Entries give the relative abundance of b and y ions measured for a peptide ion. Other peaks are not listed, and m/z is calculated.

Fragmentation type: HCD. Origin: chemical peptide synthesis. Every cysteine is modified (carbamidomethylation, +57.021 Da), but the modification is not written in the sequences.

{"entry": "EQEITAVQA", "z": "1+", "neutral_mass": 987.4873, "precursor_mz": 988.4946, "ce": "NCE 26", "masses": [771.388,672.320,387.151,258.108,500.235,899.447,601.283,317.182], "heights": [1000,790,620,390,390,280,260,160], "ion": ["b7","b6","b3","b2","b4","b8","b5","y3"]}

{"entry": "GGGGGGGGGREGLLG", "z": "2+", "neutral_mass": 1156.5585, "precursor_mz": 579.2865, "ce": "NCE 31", "masses": [969.450,872.458,189.123,815.437,929.480,758.416,229.093,485.228,286.115,856.366,172.072,986.501,701.394,541.771,343.136,115.050,428.686,644.373,670.302,1043.523,465.244,436.733], "heights": [1000,840,820,760,690,500,400,300,280,280,200,190,170,160,140,130,90,80,70,70,50,40], "ion": ["b13","y10","y2","y9","y11","y8","b4","b13++","b5","b12","b3","y12","y7","b14++","b6","b2","b12++","y6","b10","y13","y11++","y10++"]}

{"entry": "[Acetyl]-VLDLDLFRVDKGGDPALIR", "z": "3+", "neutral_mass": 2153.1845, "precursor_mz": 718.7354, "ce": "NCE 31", "masses": [569.377,950.518,836.462,1007.060,893.005,778.949,793.415,722.407,370.197,798.447,255.170,175.119,463.775,648.873,926.542,483.281,598.308,1228.657,741.425,285.192,707.390,934.002,1014.562,1041.569,1140.637,288.203,570.822,684.404], "heights": [1000,920,610,450,430,330,320,260,230,220,210,120,120,100,100,70,60,60,50,40,40,30,30,30,30,20,20,20], "ion": ["y5","y17++","y15++","y18++","y16++","y14++","b14++","y13++","b3","y8","b2","y1","y9++","y12++","y9","b4","b5","b10","y7","y5++","b12++","b17++","b8","y10","y11","y2","y11++","y6"]}

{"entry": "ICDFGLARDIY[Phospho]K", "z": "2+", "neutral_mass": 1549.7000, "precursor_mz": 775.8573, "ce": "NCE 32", "masses": [719.315,390.142,1277.593,1015.497,581.786,1162.566,1048.488,389.149,274.122,845.392,1161.572,639.300,147.113,503.227,958.476,774.355,618.253,1437.623,593.239,1404.602,524.748,933.461,702.805,706.323,536.217], "heights": [1000,580,560,530,500,480,410,370,300,290,240,200,160,150,140,130,90,90,70,70,60,60,30,30,20], "ion": ["y11++","y2","y10","y8","y9++","y9","b9","b3","b2","y6","b10","y10++","y1","y3","y7","y5","y4","y11","b5","b11","b9++","b8","b11++","b6","b4"]}

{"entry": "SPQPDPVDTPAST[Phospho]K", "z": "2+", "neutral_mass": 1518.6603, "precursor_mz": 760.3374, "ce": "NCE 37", "masses": [583.249,185.092,313.151,995.445,1207.524,684.296,525.230,799.323,147.113], "heights": [1000,900,810,770,670,520,370,340,330], "ion": ["y5","b2","b3","y9","y11","y6","b5","y7","y1"]}

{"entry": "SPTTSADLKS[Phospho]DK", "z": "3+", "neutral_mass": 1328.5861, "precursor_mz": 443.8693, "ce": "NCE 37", "masses": [185.092,147.113,387.187,262.140,573.258,335.662,286.140,429.138,557.233,943.413,670.317], "heights": [1000,660,310,220,210,200,170,120,120,90,80], "ion": ["b2","y1","b4","y2","y10++","y5++","b3","y3","y4","y8","y5"]}

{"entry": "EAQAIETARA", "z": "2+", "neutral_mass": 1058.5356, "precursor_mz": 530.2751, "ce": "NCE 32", "masses": [547.283,731.405,660.367,418.241,329.146,859.463,400.183,201.087], "heights": [1000,840,730,310,190,180,130,80], "ion": ["y5","y7","y6","y4","b3","y8","b4","b2"]}

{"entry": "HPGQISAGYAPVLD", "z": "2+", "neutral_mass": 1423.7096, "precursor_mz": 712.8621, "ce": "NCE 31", "masses": [982.474,443.250,247.129,491.741,1178.595,911.437,540.267,748.374,235.119,456.222,514.287,691.352,533.283,374.690,420.199,677.350], "heights": [1000,470,400,310,310,300,270,190,140,140,70,60,50,30,30,30], "ion": ["b10","y4","y2","b10++","b12","b9","b11++","b8","b2","b9++","y5","b7","b5","b8++","b4","y6"]}

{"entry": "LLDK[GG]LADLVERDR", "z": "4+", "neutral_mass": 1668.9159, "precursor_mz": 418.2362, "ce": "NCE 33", "masses": [487.257,543.799,394.225,451.738,175.119,722.381,227.175,664.868,223.627,337.683,584.340,342.202,787.442,288.148,290.146,443.581,519.618,575.290,674.358,292.674,446.247,697.424], "heights": [1000,850,620,460,190,150,100,90,70,70,60,30,30,20,20,20,20,20,20,10,10,10], "ion": ["y8++","y9++","y6++","y7++","y1","y11++","b2","y10++","y3++","y5++","b4","b3","y6","y4++","y2","y10+++","y12+++","y4","y5","b4++","y3","b5"]}